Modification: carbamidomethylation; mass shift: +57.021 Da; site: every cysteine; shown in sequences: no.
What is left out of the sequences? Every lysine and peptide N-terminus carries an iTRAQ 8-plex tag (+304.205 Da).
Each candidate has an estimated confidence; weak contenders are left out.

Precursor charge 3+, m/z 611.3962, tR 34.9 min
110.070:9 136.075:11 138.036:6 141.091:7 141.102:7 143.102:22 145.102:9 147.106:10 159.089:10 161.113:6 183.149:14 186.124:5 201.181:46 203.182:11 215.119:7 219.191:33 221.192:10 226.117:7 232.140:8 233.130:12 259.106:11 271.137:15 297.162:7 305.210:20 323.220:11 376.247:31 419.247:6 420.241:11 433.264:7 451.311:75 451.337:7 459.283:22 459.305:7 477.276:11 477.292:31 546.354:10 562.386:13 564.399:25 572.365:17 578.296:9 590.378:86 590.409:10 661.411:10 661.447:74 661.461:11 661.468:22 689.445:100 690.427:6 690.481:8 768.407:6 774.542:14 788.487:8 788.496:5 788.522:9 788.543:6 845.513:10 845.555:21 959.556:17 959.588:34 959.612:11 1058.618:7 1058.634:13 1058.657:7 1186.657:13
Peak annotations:
451.31  y1+ +K
564.40  y2+ +L
661.46  y3+ +P
774.54  y4+ +L
572.37  y8++
376.25  b1+ +A
477.29  b2+ +T
590.38  b3+ +L
689.45  b4+ +V
788.52  b5+ +V
845.56  b6+ +G
959.59  b7+ +N
1058.66  b8+ +V
459.28  b2-H2O+
562.39  a3+
661.45  a4+
271.14  internal-VGN
305.21  intact tag
Rank 1: ATLVVGNVLPLK
P(correct): 99%
PTMs: only the fixed ones | Molecular formula: C71[13C]14H150N20[15N]2O21 | Mass error: -4.8 ppm | Explained intensity: 55% | Cleavages seen: 11 of 11 | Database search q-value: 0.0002 | Taxon: Arachis hypogaea | Order not fixed by the main ion series: none

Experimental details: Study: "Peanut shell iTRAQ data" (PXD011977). Source organism: Arachis hypogaea. The sample: run type: fraction series; material: shell; extract: high-pH reversed-phase peptide fraction; itraq channels: mixed treatment conditions. Proteins were proteolysed with trypsin. Note that the instrument was TripleTOF 5600.